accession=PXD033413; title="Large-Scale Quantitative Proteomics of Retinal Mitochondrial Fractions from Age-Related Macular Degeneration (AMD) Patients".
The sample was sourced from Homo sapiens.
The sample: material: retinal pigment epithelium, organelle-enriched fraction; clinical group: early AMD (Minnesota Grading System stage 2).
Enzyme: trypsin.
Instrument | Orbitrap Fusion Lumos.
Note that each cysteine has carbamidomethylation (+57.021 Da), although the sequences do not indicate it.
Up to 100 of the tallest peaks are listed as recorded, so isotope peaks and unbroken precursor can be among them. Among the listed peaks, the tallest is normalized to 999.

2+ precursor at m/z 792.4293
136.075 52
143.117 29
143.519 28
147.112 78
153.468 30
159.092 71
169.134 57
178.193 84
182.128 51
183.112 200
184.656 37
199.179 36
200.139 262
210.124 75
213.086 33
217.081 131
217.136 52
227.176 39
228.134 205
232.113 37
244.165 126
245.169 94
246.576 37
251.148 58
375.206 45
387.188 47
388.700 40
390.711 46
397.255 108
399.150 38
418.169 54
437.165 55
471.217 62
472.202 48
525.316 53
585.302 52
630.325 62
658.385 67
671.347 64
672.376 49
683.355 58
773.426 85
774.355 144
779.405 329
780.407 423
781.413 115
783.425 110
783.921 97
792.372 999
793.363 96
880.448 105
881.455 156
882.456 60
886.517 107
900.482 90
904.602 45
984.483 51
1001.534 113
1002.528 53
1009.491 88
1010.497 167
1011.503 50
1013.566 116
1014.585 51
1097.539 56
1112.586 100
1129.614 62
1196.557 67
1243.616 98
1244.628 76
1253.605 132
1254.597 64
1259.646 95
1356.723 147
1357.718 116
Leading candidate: QVLNQDLTFQHIK
Posterior probability: 0.99
Not ruled out: n/a
Modified residues: none
Monoisotopic mass: 1582.8467 Da
Share of listed intensity explained: 27%
Bond coverage: 10 of 12
Precursor neutral mass: 1582.844 Da
Peak identities: 200.139 a2; 228.134 b2; 1356.723 y11; 1357.718 y11 isotope; 1001.534 y8; 783.425 p-H2O(2+); 397.255 y3; 886.517 y7; 1112.586 y9-NH3; 1243.616 y10; 783.921 p-H2O(2+) isotope; 773.426 y6; 147.112 y1; 1244.628 y10 isotope; 210.124 b2-H2O; 1129.614 y9; 471.217 int LNQD; 525.316 y4; 672.376 y5